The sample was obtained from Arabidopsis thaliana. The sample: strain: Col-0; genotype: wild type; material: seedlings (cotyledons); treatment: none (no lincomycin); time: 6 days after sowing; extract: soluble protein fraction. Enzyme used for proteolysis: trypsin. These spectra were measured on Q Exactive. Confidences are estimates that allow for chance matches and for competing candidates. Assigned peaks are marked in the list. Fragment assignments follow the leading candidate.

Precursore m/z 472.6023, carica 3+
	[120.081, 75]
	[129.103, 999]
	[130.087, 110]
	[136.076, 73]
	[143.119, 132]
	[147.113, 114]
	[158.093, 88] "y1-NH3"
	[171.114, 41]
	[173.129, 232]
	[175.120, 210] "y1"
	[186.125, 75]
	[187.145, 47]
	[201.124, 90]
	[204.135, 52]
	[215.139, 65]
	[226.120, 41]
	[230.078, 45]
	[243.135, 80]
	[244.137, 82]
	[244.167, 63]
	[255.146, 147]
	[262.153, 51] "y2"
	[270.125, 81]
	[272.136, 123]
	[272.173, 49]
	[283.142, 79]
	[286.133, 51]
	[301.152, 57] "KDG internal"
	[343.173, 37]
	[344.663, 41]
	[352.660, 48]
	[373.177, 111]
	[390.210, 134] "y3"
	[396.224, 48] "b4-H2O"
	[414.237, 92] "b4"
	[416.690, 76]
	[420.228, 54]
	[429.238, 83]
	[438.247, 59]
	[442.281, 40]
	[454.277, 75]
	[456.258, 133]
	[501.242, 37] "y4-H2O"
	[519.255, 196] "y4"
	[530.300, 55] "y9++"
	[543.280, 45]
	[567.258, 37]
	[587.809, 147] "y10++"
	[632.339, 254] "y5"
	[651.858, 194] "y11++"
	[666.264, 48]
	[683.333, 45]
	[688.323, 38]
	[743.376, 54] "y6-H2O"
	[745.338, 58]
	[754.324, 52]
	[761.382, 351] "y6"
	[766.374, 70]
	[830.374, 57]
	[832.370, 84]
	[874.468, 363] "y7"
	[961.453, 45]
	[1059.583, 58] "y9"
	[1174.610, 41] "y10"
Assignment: IKDGKLELEQSR 99%
Modifications: none; Monoisotopic mass: 1414.7780 Da; Precursor mass error: +5.0 ppm; Intensity explained: 36%; Bonds covered: 11 of 11; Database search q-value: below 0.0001; Precursor neutral mass: 1414.785 Da; Order not fixed by the main ion series: none